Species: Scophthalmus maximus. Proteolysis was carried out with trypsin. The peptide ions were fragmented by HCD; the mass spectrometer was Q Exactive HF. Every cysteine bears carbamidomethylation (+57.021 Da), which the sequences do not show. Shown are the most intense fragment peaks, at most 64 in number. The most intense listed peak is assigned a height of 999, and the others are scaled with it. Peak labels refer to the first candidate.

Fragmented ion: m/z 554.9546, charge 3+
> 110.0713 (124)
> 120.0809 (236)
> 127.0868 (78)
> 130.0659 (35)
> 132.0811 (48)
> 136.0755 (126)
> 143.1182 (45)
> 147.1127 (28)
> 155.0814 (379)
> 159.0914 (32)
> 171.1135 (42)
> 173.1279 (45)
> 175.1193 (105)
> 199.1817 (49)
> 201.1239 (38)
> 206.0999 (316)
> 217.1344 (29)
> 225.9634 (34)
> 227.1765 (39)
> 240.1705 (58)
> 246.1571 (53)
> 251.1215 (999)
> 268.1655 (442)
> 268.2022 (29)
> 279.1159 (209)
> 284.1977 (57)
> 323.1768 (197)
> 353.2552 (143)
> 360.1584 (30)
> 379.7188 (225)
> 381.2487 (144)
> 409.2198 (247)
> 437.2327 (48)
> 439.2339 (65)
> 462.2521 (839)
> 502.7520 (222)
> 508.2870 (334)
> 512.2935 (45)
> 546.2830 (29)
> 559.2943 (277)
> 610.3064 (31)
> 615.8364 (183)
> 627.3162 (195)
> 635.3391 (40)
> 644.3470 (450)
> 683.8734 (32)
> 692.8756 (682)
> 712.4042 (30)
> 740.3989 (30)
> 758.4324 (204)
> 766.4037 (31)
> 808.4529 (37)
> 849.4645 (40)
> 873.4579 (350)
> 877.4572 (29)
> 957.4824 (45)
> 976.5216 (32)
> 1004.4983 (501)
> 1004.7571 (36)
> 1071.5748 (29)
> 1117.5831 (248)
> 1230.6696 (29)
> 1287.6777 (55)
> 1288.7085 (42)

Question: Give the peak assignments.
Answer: 251.1215 a2+, 462.2521 y12+++, 692.8756 y12++, 1004.4983 y8+, 644.3470 y11++, 268.1655 int(PGL), 155.0814 int(PG), 873.4579 y7+, 508.2870 y4+, 559.2943 y9++, 1117.5831 y9+, 409.2198 y3+, 120.0809 immonium F, 379.7188 y6++, 502.7520 y8++, 279.1159 b2+, 758.4324 y6+, 323.1768 y5++, 627.3162 int(PGLLMD), 615.8364 y10++, 381.2487 int(PGLL), 136.0755 immonium Y, 110.0713 immonium H, 175.1193 y1+, 127.0868 int(PG-CO), 284.1977 int(GLL), 1287.6777 y11+, 246.1571 y2+, 199.1817 int(LL-CO), 437.2327 y7++, 512.2935 int(PGLLM), 143.1182 int(GL-CO), 171.1135 int(GL), 635.3391 y11-H2O++, 227.1765 int(LL), 683.8734 y12-H2O++, 766.4037 y13++, 360.1584 int(LMD), 1230.6696 y10+

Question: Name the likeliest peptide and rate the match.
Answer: MFPGLLMDLHVYAR - firm, 99%